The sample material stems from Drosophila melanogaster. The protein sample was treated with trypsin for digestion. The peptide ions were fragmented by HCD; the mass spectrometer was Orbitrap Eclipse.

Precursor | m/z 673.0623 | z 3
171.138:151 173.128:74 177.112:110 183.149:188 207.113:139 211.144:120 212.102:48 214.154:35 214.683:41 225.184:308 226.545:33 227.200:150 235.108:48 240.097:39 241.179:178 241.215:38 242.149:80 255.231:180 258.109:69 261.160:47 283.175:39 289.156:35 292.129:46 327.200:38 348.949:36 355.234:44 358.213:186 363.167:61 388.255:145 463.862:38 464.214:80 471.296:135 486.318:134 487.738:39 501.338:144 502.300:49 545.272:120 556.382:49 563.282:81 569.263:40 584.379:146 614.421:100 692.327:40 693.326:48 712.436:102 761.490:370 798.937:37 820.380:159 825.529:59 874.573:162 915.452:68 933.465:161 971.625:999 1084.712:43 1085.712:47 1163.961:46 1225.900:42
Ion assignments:
183.149,internal LP-CO
207.113,a2
211.144,internal LP
214.154,internal QL-CO
235.108,b2
240.097,internal EQ-H2O
242.149,internal QL
258.109,internal EQ
261.160,internal LF
292.129,internal YQ
355.234,internal QLL
358.213,internal PLF
363.167,b3
388.255,y3
464.214,b4
471.296,internal LPLF
486.318,y8++
501.338,y4
502.300,internal FLIQ
545.272,b5-H2O
563.282,b5
584.379,internal PLFLI
614.421,y5
692.327,b6
712.436,internal PLFLIQ
761.490,y6
820.380,b7
874.573,y7
915.452,b8-H2O
933.465,b8
971.625,y8
1084.712,y9
1085.712,y9 13C
Likeliest peptide: AYQTVEQLLPLFLIQLK (confidence 99%)
Mods: none
Formula: C97H157N21O25
Precursor error: -0.4 ppm
Share of listed intensity explained: 70%
Bonds covered: 13 of 16
Protein match: Serine/threonine-protein phosphatase PP2A 65 kDa regulatory subunit (Pp2A-29B, P36179)
Protein positions: 360-376
Organism: Drosophila melanogaster
Neutral mass: 2016.165 Da
Termini: one end was not made by the enzyme
Order not shown by the fragments: A1-Y2, Q15-K17